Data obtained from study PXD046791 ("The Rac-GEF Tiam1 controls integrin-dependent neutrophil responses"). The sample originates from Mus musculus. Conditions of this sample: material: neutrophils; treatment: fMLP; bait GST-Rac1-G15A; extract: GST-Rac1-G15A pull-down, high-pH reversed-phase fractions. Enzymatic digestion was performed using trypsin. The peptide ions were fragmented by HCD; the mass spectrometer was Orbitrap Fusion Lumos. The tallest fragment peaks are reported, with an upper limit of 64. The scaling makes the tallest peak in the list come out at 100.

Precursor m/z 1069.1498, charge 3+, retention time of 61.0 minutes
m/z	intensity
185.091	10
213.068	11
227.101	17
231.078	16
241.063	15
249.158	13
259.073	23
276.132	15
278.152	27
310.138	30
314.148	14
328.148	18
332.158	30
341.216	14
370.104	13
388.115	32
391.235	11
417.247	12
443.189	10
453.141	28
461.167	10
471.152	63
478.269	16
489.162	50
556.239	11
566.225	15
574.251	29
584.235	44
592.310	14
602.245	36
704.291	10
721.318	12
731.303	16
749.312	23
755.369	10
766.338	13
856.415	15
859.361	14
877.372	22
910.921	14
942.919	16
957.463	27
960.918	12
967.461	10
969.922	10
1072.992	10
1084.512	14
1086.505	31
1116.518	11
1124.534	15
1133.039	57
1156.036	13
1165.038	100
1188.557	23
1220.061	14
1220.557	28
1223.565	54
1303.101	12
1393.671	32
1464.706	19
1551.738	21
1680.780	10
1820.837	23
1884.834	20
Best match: none found